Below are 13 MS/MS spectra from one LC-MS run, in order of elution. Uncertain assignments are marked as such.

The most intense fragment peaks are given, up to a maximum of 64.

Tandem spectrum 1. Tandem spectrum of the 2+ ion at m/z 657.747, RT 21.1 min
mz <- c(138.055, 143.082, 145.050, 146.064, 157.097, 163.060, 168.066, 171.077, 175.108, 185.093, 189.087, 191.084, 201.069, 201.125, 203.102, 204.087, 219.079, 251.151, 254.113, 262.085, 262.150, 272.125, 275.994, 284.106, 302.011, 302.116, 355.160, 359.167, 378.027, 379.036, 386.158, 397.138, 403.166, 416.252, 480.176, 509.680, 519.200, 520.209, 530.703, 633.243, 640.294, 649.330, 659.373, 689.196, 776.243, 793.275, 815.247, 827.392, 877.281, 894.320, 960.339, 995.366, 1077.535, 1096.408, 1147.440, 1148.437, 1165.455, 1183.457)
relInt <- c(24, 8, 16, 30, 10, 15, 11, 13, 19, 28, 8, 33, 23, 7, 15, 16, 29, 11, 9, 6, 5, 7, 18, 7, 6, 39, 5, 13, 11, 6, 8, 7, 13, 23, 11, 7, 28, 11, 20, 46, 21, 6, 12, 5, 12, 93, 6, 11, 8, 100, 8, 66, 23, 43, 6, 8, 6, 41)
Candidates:
#1 MSTTTC[Carbamidomethyl]NC[Carbamidomethyl]N[Ammonia-loss]SR - 70%
#2 something unlisted - 30%
Neutral mass: 1313.479 Da
Fragment assignments: y7 894.320, y6 793.275, y8 995.366, y5 633.243, y9 1096.408, y10 1183.457, b3-H2O 302.116, a2 191.084, b2 219.079, int TT-H2O 185.093, y4 519.200, b2-H2O 201.069, int TT-CO 175.108, int TT 203.102, y3 359.167, b4-H2O 403.166, int ST-H2O 171.077, y6-NH3 776.243, int ST 189.087, y7-NH3 877.281, y6^2+ 397.138, y10-H2O 1165.455, int TC[Carbamidomethyl] 262.085, y2 262.150

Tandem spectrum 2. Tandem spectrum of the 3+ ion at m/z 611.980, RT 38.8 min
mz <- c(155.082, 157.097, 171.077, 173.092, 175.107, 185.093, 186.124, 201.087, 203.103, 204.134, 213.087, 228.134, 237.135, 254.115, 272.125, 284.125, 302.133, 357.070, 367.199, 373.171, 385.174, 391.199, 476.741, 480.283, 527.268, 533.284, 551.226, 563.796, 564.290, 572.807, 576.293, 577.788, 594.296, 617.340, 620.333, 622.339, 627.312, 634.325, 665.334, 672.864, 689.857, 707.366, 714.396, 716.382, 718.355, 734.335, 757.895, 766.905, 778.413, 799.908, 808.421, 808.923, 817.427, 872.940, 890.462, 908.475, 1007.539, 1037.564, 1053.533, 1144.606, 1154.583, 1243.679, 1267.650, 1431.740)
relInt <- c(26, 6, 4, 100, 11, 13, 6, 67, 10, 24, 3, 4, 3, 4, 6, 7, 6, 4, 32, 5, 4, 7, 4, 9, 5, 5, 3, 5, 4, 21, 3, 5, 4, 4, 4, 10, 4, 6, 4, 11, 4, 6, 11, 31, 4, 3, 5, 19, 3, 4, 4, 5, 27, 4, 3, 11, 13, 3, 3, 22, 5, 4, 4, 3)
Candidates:
#1 AETTSTVHVH[Carbamidomethyl]PHLYGK - 90%
Chemical formula: C81H124N24O25 | Matched intensity: 76% | Bond coverage: 13 of 15 | Neutral mass: 1832.918 Da
Fragment assignments: a2 173.092, b2 201.087, y3 367.199, y12^2+ 716.382, y14^2+ 817.427, y2 204.134, y9 1144.606, y9^2+ 572.807, y13^2+ 766.905, y8 1007.539, int TT-H2O 185.093, y6 714.396, int TT-CO 175.107, y11^2+ 672.864, y7 908.475, int TT 203.103, y10^2+ 622.339, y4 480.283, b3-H2O 284.125, y12-H2O^2+ 707.366, y2-H2O 186.124, b3 302.133, y14-NH3^2+ 808.923, y13-H2O^2+ 757.895, y5 617.340, y10 1243.679, b4-H2O 385.174, y14-H2O^2+ 808.421, y15-H2O^2+ 872.940, y9-NH3^2+ 564.290, int VH 237.135, y12 1431.740

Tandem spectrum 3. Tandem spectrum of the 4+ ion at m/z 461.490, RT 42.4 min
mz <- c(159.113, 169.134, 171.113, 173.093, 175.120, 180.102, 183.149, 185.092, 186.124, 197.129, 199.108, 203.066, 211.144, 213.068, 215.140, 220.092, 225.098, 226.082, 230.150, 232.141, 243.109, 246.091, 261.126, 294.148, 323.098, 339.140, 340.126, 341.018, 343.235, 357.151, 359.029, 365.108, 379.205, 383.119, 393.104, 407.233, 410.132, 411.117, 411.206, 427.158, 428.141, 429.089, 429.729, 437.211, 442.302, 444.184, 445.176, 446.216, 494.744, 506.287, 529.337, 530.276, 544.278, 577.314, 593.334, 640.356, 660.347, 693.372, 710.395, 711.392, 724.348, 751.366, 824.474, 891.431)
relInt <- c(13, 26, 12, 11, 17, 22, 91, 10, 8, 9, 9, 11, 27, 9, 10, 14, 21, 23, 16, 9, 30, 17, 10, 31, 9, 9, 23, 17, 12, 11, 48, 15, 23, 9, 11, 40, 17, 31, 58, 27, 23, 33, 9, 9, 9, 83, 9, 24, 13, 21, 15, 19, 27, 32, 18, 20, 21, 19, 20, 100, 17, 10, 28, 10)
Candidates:
#1 MNVK[Carbamidomethyl]HHSPVYSVIM[Oxidation]K - 15%
#2 MNVKHH[Carbamidomethyl]SPVYSVIM[Oxidation]K - 10%
#3 MNVKH[Carbamidomethyl]HSPVYSVIM[Oxidation]K - 10%
#4 something unlisted - 65%
The doubt is over which residue is modified.
Neutral mass: 1841.931 Da
Fragment assignments under the best match: y3 407.233, y2 294.148, b9^2+ 544.278, b7^2+ 446.216, b4 530.276, y5 593.334, b2 246.091, y2-CH4SO 230.150, y5-CH4SO 529.337, b8^2+ 494.744, y3-CH4SO 343.235, b7 891.431, b7-H2O^2+ 437.211, y4-CH4SO 442.302

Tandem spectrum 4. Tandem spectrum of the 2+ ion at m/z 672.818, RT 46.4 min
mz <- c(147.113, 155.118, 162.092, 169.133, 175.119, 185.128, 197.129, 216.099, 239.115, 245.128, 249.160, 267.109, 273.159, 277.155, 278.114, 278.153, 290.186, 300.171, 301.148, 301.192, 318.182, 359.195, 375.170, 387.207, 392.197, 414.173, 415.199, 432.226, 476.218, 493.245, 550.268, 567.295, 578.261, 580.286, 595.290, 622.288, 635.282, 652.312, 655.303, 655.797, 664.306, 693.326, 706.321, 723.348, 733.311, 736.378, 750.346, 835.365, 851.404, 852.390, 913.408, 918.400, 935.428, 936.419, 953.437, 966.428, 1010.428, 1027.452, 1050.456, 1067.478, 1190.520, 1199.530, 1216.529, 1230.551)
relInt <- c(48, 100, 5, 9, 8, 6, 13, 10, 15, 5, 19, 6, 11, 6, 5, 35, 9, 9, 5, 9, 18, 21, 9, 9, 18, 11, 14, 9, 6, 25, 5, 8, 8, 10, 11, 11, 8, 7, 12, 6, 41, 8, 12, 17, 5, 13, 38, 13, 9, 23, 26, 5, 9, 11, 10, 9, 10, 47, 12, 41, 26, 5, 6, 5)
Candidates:
#1 [Delta:H(2)C(2)]-KYNYGAETNMK - 90%
Matched intensity: 74% | Bond coverage: 10 of 10 | Source protein: Egg-specific protein (693022, Q17219) | Taxon: Bombyx mori | Neutral mass: 1343.621 Da
Fragment assignments: b1 155.118, y1 147.113, y9 1027.452, prec-NH3^2+ 664.306, b9 1067.478, y7 750.346, y2 278.153, y8 913.408, y10 1190.520, y4 493.245, b7 852.390, b2 318.182, y3 392.197, b6 723.348, b3-NH3 415.199, b7-NH3 835.365, b6-NH3 706.321, b9-NH3 1050.456, b8-NH3 936.419, y5 622.288, b4 595.290, b8 953.437, y9-NH3 1010.428, int TN 216.099, b3 432.226, b8-H2O 935.428, b2-H2O 300.171, y3-NH3 375.170, a2 290.186, y6 693.326, b4-NH3 578.261, a4 567.295, b5-NH3 635.282, b5 652.312, y4-NH3 476.218, int YN 278.114

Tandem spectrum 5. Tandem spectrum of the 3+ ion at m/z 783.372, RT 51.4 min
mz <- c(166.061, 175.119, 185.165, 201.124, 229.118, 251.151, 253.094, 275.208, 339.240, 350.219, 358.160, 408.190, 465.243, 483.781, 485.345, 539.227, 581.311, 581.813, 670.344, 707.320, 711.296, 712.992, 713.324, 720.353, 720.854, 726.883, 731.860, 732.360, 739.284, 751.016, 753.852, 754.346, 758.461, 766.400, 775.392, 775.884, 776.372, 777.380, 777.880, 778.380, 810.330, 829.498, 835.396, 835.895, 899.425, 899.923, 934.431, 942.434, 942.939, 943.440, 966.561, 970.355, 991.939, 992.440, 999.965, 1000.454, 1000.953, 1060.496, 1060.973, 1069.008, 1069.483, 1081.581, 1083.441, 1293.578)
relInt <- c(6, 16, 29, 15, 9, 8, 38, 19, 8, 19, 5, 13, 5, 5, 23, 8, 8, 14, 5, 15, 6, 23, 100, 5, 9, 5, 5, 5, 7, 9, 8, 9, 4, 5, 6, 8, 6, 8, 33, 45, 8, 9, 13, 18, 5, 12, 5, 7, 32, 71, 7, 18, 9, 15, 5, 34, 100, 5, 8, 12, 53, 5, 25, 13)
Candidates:
#1 VIHDSQN[Deamidated]NYDREQQQGLFR - 30%
#2 VIHDSQNN[Deamidated]YDREQQQGLFR - 15%
#3 VIHDSQNNYDREQQQ[Deamidated]GLFR - 10%
#4 VIHDSQNNYDREQQ[Deamidated]QGLFR - 5%
#5 something unlisted - 40%
The doubt is over which residue is modified.
Neutral mass: 2347.094 Da
Fragment assignments under the best match: a2 185.165, b3 350.219, y1 175.119, y11^2+ M+1 720.854, y12^2+ 777.380, y9^2+ 581.311, y15^2+ 942.434, y11^2+ 720.353, b4 465.243, y16^2+ 999.965

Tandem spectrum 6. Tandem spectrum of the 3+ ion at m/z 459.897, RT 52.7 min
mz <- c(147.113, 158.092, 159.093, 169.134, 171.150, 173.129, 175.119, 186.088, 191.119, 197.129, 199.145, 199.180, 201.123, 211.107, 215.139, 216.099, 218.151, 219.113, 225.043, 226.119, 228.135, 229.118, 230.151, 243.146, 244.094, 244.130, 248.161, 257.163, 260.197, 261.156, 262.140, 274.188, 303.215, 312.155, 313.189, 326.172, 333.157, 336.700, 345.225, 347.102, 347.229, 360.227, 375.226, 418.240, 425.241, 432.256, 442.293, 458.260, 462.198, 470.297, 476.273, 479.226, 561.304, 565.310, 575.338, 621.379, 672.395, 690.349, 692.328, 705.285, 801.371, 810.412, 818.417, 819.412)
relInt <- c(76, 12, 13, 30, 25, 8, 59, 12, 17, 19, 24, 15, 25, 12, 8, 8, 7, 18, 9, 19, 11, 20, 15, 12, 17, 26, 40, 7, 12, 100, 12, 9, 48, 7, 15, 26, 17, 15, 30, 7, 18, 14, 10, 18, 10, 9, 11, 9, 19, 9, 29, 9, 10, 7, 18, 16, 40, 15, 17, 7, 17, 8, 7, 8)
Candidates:
#1 FANEQDPVEVTK via the M+1 peak - 99%
Chemical formula: C60H93N15O22 | Matched intensity: 32% | Bond coverage: 9 of 11 | Neutral mass: 1376.669 Da (M+1 peak)
Fragment assignments: y1 147.113, y6 672.395, y2 248.161, y4 476.273, int PVE 326.172, b4 462.198, y5 575.338, b2 219.113, y3 347.229, a2 191.119, b3 333.157, y2-H2O 230.151, y6^2+ 336.700, int PVEV 425.241, y4-H2O 458.260, b6 705.285, int DPV 312.155

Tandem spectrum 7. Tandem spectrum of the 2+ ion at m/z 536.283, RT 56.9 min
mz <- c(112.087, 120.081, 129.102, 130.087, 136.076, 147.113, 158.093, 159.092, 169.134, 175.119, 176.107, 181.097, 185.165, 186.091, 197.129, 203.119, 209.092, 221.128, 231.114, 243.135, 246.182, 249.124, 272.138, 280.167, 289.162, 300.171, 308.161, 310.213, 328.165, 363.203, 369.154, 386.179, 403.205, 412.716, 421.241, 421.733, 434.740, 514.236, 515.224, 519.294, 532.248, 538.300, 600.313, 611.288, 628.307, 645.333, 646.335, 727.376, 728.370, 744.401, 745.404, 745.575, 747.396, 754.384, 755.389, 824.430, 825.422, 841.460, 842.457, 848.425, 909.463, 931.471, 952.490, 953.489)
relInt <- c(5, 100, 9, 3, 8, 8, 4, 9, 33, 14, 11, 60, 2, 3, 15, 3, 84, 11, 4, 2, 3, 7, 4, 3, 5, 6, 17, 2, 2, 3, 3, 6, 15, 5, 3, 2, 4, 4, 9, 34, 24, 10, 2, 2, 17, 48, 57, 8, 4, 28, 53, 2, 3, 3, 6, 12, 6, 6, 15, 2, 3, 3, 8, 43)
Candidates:
#1 FT[Dehydrated]PVLENNR - 85%
#2 something unlisted - 15%
Chemical formula: C48H74N14O14 | Matched intensity: 38% | Bond coverage: 7 of 8 | Neutral mass: 1070.551 Da
Fragment assignments: F immonium 120.081, y5 645.333, y6 744.401, y4 532.248, y5-NH3 628.307, y3 403.205, y1 175.119, y7-NH3 824.430, y4-NH3 515.224, y6-NH3 727.376, y7 841.460, y3-NH3 386.179, a3 300.171, y7-NH3^2+ 412.716, R-NH3 immonium 112.087, y2 289.162, y2-NH3 272.138, b2 231.114, y1-NH3 158.093, y4-H2O 514.236, int T[Dehydrated]PV 280.167, a2 203.119, int PVL 310.213, b3 328.165

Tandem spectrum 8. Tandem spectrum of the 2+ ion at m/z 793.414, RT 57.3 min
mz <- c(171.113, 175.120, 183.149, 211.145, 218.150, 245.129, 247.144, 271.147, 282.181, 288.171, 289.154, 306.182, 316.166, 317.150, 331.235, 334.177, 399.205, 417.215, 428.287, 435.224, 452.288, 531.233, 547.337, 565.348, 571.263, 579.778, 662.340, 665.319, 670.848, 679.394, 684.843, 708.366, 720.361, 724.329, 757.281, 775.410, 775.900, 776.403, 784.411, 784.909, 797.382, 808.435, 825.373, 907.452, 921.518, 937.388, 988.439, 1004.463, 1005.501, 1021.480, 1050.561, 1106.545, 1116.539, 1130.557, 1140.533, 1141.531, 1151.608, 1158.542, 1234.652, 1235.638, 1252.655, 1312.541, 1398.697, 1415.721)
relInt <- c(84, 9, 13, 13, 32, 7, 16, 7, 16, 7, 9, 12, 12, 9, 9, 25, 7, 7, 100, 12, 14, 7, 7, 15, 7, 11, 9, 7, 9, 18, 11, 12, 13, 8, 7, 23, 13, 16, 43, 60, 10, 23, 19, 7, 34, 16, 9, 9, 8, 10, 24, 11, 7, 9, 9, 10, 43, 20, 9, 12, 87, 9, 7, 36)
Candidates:
#1 [Acetyl]-KYTTELENHPLAK - 90%
Chemical formula: C71H112N18O23 | Matched intensity: 77% | Bond coverage: 12 of 12 | Neutral mass: 1584.813 Da
Fragment assignments: y4 428.287, y11 1252.655, b1 171.113, prec-NH3^2+ 784.909, prec-H2O^2+ 784.411, y10 1151.608, y12 1415.721, y8 921.518, y2 218.150, b2 334.177, y9 1050.561, y7 808.435, b9 1158.542, y6 679.394, int PLA 282.181, y5 565.348, int PL 211.145, int PL-CO 183.149, b12^2+ 720.361, y12^2+ 708.366, y11-NH3 1235.638, b3 435.224, a2 306.182, b2-H2O 316.166, b9^2+ 579.778, b11^2+ 684.843, b9-NH3 1141.531, b8 1021.480, a9 1130.557, y3 331.235, b2-NH3 317.150, b9-H2O 1140.533, b8-NH3 1004.463, y11-H2O 1234.652, b9-NH3^2+ 571.263, b3-H2O 417.215, b5 665.319, b7 907.452, y12-NH3 1398.697

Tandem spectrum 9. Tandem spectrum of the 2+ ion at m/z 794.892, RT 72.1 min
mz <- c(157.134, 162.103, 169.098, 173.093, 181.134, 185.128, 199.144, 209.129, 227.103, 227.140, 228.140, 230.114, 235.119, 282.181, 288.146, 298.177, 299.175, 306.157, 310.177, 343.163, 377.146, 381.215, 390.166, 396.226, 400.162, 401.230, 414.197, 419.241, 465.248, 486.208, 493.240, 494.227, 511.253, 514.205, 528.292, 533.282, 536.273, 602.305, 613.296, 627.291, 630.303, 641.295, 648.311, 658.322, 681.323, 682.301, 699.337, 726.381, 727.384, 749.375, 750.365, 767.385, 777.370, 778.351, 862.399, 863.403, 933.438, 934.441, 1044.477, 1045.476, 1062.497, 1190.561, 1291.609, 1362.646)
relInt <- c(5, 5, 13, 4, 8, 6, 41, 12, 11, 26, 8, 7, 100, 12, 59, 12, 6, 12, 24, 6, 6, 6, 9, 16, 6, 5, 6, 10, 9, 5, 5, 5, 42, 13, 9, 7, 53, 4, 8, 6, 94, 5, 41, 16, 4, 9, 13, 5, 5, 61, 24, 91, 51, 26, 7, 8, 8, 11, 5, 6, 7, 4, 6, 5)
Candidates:
#1 [Carbamyl]-ALATQQAYYPEYK - 80%
#2 something unlisted - 20%
Neutral mass: 1587.769 Da
Fragment assignments: y4 536.273, b5-NH3 511.253, y2 310.177, y5 699.337, y7 933.438, y6 862.399, b3 299.175, y8-NH3 1044.477, y11^2+ 681.323

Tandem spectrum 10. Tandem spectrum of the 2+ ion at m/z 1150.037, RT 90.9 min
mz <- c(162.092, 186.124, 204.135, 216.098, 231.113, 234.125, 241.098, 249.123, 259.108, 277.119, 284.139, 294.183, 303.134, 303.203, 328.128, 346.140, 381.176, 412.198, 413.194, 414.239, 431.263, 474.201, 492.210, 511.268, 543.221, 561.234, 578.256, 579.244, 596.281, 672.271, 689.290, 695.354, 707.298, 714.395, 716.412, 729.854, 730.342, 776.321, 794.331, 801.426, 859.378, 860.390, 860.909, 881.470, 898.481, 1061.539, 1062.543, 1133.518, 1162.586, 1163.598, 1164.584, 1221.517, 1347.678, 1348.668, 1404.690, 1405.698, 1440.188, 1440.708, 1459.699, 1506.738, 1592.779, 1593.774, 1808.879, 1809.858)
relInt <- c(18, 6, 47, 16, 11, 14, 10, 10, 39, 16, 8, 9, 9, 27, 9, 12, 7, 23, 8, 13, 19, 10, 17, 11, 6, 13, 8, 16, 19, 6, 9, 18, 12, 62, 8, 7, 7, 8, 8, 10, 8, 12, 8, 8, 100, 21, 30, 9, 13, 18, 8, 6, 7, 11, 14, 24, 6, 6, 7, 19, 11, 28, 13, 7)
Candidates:
#1 [Acetyl]-FSSQSQSTGGQTYPSPWQVGK - 85%
#2 something unlisted - 15%
Chemical formula: C101H147N27O35 | Matched intensity: 68% | Bond coverage: 15 of 20 | Neutral mass: 2298.059 Da
Fragment assignments: y8 898.481, y6 714.395, y2 204.135, b2-H2O 259.108, y3 303.203, int PWQ 412.198, y9 1061.539, y4 431.263, int PSPWQ 596.281, y10 M+1 1163.598, int PSPWQV 695.354, a1 162.092, b4 492.210, int SQ 216.098, b2 277.119, b5 579.244, y13 1404.690, y10 1162.586, y4-NH3 414.239, b5-H2O 561.234, b3-H2O 346.140, b6 707.298, int PWQV 511.268, y15 1592.779, b4-H2O 474.201, y7 801.426, a2 249.123, b6-H2O 689.290, y16^2+ 860.909, int PW 284.139, b7 794.331, b7-H2O 776.321, y12 1347.678, y2-H2O 186.124, b12-NH3 1221.517

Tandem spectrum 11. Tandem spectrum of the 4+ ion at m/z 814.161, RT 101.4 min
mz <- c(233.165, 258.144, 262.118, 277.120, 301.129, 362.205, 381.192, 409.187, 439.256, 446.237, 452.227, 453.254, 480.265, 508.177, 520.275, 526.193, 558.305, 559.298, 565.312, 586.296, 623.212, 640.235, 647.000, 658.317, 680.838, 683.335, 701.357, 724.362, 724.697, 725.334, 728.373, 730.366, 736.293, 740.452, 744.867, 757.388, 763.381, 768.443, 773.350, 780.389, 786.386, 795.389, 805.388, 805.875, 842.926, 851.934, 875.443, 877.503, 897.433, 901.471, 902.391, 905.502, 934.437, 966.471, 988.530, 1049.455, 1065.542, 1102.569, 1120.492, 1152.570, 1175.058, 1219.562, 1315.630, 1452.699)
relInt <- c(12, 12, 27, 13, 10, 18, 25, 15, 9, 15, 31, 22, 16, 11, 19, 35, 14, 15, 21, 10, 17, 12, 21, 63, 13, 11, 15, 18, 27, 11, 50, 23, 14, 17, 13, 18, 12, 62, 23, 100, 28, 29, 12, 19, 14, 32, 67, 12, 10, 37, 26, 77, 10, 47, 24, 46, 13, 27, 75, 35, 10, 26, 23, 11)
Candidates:
#1 [Delta:H(2)C(2)]-FRVEPLHPDQDQTLVHYSVWPYSASQK - 60%
#2 something unlisted - 40%
Neutral mass: 3252.615 Da
Fragment assignments: y7 780.389, b7 905.502, y11^2+ 658.317, b6 768.443, y8 966.471, b15^2+ 901.471, y10 1152.570, b14^2+ 851.934, b13^2+ 795.389, b13-H2O^2+ 786.386, y11 1315.630, b18^3+ 730.366, b7^2+ 453.254, b16^3+ 647.000, y5 520.275, y3 362.205, a6 740.452, b9^2+ 559.298, b17^3+ 701.357, b4 558.305, b14-H2O^2+ 842.926, b11^2+ 680.838, b12^2+ 744.867, y9 1065.542, y2-NH3 258.144, a7 877.503, y12 1452.699, y6 683.335, int HY 301.129, y20^2+ 1175.058, int VEPL 439.256

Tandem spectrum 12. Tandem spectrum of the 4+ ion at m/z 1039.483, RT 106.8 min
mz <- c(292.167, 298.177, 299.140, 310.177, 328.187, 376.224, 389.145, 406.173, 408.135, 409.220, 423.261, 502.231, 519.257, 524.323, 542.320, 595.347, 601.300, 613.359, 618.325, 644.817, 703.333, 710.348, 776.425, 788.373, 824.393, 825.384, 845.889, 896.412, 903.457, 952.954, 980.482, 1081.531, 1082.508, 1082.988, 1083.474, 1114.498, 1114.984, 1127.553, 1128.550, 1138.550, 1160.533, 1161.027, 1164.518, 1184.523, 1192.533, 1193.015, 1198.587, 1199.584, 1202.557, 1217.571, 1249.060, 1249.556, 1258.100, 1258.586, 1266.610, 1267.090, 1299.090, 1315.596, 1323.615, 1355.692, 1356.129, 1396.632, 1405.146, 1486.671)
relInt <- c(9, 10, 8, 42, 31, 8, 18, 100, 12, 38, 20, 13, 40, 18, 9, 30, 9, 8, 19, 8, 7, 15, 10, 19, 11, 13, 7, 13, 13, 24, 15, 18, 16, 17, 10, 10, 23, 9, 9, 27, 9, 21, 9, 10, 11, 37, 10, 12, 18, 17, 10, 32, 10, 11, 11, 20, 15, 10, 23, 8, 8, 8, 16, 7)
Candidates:
#1 [Acetyl]-ALTITAYYDEYYNQQNSGILTDATDRNDLSPNSETR - 85%
#2 something unlisted - 15%
Chemical formula: C177H268N48O68 | Matched intensity: 47% | Bond coverage: 19 of 35 | Neutral mass: 4153.903 Da
Fragment assignments: int YNQ 406.173, b3-H2O 310.177, b3 328.187, b6-H2O 595.347, y21^2+ 1138.550, y17^2+ 952.954, y24^2+ 1323.615, b4-H2O 423.261, y14^2+ 788.373, y20^2+ 1081.531, y22^2+ 1202.557, y25^2+ 1405.146, y16^2+ 896.412, y8 903.457, y13^3+ 502.231, y23^2+ 1266.610, int LSP 298.177, y10-H2O 1114.498, b7 776.425, y23-NH3^2+ 1258.100, b5 542.320, y11^2+ 644.817, b6 613.359, y25-NH3^2+ 1396.632, y26^2+ 1486.671, y6 703.333, y15^2+ 845.889

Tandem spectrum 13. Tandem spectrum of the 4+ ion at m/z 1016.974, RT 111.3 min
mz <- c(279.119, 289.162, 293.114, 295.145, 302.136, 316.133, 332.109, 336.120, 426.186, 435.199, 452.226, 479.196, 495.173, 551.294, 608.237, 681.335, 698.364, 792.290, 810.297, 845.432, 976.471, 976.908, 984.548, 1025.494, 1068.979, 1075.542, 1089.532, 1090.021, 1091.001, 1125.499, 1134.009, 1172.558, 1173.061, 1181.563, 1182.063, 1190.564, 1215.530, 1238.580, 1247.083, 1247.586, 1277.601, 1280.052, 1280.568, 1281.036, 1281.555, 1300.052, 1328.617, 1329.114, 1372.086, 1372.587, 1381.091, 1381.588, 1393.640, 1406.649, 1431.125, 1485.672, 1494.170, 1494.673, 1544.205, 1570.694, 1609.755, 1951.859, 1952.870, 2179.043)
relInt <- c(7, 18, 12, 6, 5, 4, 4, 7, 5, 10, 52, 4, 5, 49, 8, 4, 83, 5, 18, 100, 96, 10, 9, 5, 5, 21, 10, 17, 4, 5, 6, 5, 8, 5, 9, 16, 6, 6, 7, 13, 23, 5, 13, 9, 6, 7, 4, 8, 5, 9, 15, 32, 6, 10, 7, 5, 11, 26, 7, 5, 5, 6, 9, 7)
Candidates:
#1 IIYGDSTADTFKHHWYLEPSMYESDVMFFVYNR via the M+3 peak - 90%
Chemical formula: C189H261N43O54S2 | Matched intensity: 71% | Bond coverage: 12 of 32 | Neutral mass: 4063.867 Da (M+3 peak)
Fragment assignments: y6 845.432, y7 976.471, y5 698.364, y3 452.226, y4 551.294, b25^2+ M+1 1494.673, y10 1277.601, y8 1075.542, y2 289.162, y9 1190.564, b21^2+ M+1 1247.586, int YE 293.114, b25^2+ 1494.170, y11 1406.649, y3-NH3 435.199, b20^2+ M+1 1182.063, int PSMYE 608.237, b22^2+ M+1 1329.114, b21^2+ 1247.083, int YGD 336.120, int MF 279.119, int FF 295.145, b21-NH3^2+ 1238.580, b20^2+ 1181.563, int SDV 302.136, int MFF 426.186, int YESD 495.173, y9-H2O 1172.558, int PSMY 479.196, int PSM 316.133, int ESD 332.109, y5-NH3 681.335, b22^2+ 1328.617

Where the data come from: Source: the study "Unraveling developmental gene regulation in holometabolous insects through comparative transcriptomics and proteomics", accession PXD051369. Organism of origin: Bombyx mori. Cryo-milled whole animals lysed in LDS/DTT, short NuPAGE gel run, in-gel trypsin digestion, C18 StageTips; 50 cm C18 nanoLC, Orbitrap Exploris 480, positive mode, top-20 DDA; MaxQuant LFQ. The sample: material: whole animal; time: egg, freshly laid (white); stage: egg. Proteins were cut into peptides with trypsin. Spectra from Orbitrap Exploris 480, fragmentation method HCD.